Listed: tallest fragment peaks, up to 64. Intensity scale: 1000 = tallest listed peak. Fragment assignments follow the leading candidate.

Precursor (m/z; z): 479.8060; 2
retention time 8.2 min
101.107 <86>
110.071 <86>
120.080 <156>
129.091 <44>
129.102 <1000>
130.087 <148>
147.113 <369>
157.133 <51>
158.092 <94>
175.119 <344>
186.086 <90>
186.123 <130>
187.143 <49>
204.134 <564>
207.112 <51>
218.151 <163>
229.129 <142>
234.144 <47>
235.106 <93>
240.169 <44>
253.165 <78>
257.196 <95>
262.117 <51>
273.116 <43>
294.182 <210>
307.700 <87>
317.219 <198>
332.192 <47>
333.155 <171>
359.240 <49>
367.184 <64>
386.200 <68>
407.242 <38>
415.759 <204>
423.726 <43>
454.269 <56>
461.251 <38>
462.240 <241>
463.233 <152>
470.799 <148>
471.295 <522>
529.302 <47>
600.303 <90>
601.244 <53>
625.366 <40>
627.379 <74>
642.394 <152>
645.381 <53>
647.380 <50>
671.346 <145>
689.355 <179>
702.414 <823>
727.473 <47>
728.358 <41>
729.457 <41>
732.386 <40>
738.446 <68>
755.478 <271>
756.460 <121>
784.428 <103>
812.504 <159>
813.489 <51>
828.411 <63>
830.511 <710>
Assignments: 101.107 -> a1 | 129.102 -> y1-H2O | 130.087 -> y1-NH3 | 147.113 -> y1 | 186.123 -> y2-H2O | 204.134 -> y2 | 240.169 -> b2-NH3 | 257.196 -> b2 | 317.219 -> y3 | 386.200 -> int(GNTL) | 407.242 -> y8-NH3 2+ | 415.759 -> y8 2+ | 470.799 -> parent-H2O 2+ | 471.295 -> parent-NH3 2+ | 625.366 -> b6-NH3 | 627.379 -> y6-H2O | 642.394 -> b6 | 702.414 -> y7 | 738.446 -> b7-NH3 | 755.478 -> b7 | 812.504 -> b8 | 813.489 -> y8-NH3 | 830.511 -> y8
Match: KKGNTLLGK, 0.99
Modified residues: none | Formula: C42H79N13O12 | Theoretical neutral mass: 957.5971 Da | Matched intensity: 61% | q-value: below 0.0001 | Neutral mass: 957.597 Da

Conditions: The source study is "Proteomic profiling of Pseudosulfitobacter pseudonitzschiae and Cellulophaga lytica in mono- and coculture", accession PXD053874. The study's record names Cellulophaga lytica and Pseudosulfitobacter pseudonitzschiae. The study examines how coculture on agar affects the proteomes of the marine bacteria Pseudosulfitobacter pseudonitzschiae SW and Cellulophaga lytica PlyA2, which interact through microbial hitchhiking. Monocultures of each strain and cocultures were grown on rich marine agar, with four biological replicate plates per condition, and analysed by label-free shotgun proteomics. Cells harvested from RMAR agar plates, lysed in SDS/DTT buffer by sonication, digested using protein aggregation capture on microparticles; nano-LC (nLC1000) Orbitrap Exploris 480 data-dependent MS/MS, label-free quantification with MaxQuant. Recorded for this sample: material: cells from agar colonies; medium: RMAR agar (1.2% agar). Digestion protease: trypsin. Instrument used: Orbitrap Exploris 480. Fragmentation used: HCD.